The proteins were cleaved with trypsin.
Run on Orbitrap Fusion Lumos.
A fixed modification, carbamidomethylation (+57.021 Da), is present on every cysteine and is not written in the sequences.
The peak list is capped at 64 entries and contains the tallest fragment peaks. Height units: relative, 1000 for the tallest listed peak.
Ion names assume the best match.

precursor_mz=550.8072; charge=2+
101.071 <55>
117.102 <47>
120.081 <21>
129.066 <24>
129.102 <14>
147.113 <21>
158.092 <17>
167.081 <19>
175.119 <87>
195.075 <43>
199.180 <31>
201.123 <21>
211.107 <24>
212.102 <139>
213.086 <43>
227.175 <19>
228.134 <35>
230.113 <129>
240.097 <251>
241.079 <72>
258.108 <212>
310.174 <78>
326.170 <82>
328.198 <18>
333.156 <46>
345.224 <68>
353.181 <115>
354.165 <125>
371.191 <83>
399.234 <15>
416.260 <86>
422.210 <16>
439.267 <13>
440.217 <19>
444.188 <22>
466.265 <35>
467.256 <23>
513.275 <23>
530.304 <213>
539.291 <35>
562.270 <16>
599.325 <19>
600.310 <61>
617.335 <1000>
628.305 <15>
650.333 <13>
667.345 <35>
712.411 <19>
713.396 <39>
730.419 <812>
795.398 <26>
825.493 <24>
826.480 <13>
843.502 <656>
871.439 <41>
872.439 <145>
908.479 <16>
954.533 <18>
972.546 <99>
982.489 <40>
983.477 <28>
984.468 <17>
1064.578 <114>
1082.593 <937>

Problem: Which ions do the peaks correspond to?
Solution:
* 175.119 = y_1
* 345.224 = y_3
* 416.260 = y_4
* 530.304 = y_5
* 617.335 = y_6
* 730.419 = y_7
* 843.502 = y_8
* 972.546 = y_9
* 258.108 = b_2
* 371.191 = b_3
* 158.092 = y_1-NH3
* 328.198 = y_3-NH3
* 399.234 = y_4-NH3
* 513.275 = y_5-NH3
* 599.325 = y_6-H2O
* 600.310 = y_6-NH3
* 712.411 = y_7-H2O
* 713.396 = y_7-NH3
* 825.493 = y_8-H2O
* 826.480 = y_8-NH3
* 954.533 = y_9-H2O
* 240.097 = b_2-H2O
* 241.079 = b_2-NH3
* 353.181 = b_3-H2O
* 354.165 = b_3-NH3
* 466.265 = b_4-H2O
* 667.345 = b_6-H2O
* 795.398 = b_8-H2O
* 908.479 = b_9-H2O
* 101.071 = a_1
* 230.113 = a_2
* 129.066 = internal AG
* 199.180 = internal IL-CO
* 201.123 = internal LS
* 227.175 = internal IL

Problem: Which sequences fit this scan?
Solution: QEILSNAGLR
Assignment confidence: 0.99

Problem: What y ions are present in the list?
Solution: y1, y3, y4, y5, y6, y7, y8 and y9.

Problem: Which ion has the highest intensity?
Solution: For m/z 617.335, the assignment is y_6: the last 6 residues (SNAGLR), charge 1+.

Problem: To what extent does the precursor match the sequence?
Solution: m/z calculated: 550.8066. Resulting error: +1.2 ppm.

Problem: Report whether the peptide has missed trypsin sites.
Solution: Zero missed sites.